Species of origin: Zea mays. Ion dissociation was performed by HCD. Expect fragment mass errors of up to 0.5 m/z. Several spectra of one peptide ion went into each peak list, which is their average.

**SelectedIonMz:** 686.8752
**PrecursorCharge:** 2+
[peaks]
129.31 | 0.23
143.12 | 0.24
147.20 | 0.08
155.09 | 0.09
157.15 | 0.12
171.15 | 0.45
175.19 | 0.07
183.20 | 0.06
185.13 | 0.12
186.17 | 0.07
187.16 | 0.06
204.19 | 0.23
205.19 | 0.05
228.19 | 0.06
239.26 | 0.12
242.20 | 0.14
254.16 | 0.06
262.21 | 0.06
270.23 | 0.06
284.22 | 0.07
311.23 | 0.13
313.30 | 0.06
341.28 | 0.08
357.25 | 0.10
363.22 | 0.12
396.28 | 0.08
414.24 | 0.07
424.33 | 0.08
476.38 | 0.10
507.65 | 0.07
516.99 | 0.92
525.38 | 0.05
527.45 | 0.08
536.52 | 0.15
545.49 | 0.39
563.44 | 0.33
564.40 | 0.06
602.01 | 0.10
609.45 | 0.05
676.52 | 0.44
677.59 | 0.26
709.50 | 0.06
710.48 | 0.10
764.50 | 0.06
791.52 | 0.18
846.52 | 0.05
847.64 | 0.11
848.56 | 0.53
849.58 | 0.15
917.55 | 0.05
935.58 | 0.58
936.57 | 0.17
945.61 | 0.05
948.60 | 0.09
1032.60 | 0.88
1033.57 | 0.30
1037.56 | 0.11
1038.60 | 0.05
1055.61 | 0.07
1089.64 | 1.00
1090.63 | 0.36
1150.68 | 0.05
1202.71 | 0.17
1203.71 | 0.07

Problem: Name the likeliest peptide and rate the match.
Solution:
1. VALGPSGDLSLTSR (0.99)

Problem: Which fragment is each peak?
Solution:
175.19	y1 +R
262.21	y2 +S
363.22	y3 +T
476.38	y4 +L
563.44	y5 +S
676.52	y6 +L
791.52	y7 +D
396.28	y7++
848.56	y8 +G
935.58	y9 +S
1032.60	y10 +P
516.99	y10++
1089.64	y11 +G
545.49	y11++
1202.71	y12 +L
602.01	y12++
171.15	b2 +VA
284.22	b3 +L
341.28	b4 +G
525.38	b6 +PS
157.15	y1-H2O
917.55	y9-H2O
536.52	y11-H2O++
143.12	a2
313.30	a4
849.58	y8 iso1
936.57	y9 iso1
1033.57	y10 iso1
1090.63	y11 iso1
1203.71	y12 iso1

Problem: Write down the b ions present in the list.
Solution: b2, b3, b4 and b6.